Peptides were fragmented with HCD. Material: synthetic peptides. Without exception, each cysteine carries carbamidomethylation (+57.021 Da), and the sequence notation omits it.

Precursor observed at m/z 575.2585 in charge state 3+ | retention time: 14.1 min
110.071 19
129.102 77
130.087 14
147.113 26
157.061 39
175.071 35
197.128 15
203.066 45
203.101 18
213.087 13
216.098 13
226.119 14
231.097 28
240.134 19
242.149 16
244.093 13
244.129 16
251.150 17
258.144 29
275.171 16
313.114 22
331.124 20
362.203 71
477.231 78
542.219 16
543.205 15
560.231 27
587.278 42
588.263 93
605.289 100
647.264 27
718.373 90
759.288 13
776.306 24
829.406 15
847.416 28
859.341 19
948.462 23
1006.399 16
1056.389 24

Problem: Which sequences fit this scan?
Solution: SDDKNSETEIQDSQK (near certain)

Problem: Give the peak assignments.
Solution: 129.10 (y_1-H2O+) | 130.09 (y_1-NH3+) | 147.11 (y_1+) | 175.07 (a_2+) | 203.07 (b_2+) | 203.10 (internal ET-CO) | 213.09 (internal ET-H2O) | 216.10 (internal SQ) | 231.10 (internal ET) | 242.15 (internal IQ) | 244.09 (internal QD) | 244.13 (internal DK) | 258.14 (y_2-NH3+) | 275.17 (y_2+) | 313.11 (internal NSE-H2O) | 331.12 (internal NSE) | 362.20 (y_3+) | 477.23 (y_4+) | 542.22 (b_5-H2O+) | 543.21 (b_5-NH3+) | 560.23 (b_5+) | 587.28 (y_5-H2O+) | 588.26 (y_5-NH3+) | 605.29 (y_5+) | 647.26 (b_6+) | 718.37 (y_6+) | 776.31 (b_7+) | 829.41 (y_7-H2O+) | 847.42 (y_7+) | 859.34 (b_8-H2O+) | 948.46 (y_8+) | 1006.40 (b_9+)